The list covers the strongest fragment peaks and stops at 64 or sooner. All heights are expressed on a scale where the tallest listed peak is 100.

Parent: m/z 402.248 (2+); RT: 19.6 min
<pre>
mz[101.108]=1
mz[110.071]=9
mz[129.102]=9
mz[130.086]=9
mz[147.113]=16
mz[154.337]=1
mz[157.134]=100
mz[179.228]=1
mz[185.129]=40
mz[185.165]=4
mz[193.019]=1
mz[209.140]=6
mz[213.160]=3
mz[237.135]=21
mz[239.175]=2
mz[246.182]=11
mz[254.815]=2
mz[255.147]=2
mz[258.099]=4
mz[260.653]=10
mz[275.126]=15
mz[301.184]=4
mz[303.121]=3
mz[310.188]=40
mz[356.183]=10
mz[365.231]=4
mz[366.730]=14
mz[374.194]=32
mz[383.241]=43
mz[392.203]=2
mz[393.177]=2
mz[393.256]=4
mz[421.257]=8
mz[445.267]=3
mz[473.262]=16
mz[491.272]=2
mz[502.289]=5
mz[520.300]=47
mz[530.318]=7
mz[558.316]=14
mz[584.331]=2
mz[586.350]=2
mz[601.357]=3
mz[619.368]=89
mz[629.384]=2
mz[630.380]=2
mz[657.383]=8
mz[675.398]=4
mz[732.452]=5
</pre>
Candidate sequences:
#1 AIVHHVK (confidence 0.99)
PTMs: none | Calculated mass: 802.4814 Da | Bond coverage: 6 of 6 | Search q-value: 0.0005 | Source protein: NADH-quinone oxidoreductase subunit M (nuoM, A0A0D8FWL1) | Location: 482-488 | Protein's organism: Ferrimicrobium acidiphilum | Stretches of unproven order: none
Assignments: imm(K) = 101.108; imm(H) = 110.071; y1-H2O = 129.102; y1-NH3 = 130.086; y1 = 147.113; a2 = 157.134; b2 = 185.129; int. IV-CO = 185.165; int. VH-CO = 209.140; int. IV = 213.160; int. VH = 237.135; y2 = 246.182; y4++ = 260.653; int. HH = 275.126; y5++ = 310.188; y3-H2O = 365.231; y6++ = 366.730; int. VHH = 374.194; y3 = 383.241; b4 = 421.257; int. VHHV = 473.262; y4-H2O = 502.289; y4 = 520.300; a5 = 530.318; b5 = 558.316; y5 = 619.368; b6 = 657.383; y6 = 732.452

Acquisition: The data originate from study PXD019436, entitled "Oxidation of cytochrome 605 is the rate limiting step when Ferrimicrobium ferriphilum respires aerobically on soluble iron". Taxonomy: Ferrimicrobium acidiphilum DSM 19497. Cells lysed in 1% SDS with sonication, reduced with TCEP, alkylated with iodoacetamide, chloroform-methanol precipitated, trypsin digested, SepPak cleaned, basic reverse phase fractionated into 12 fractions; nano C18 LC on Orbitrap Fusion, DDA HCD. Sample details: strain: DSM 19497; material: cells. Cleavage enzyme: trypsin. The measurements used Orbitrap Fusion as the mass spectrometer and HCD for fragmentation.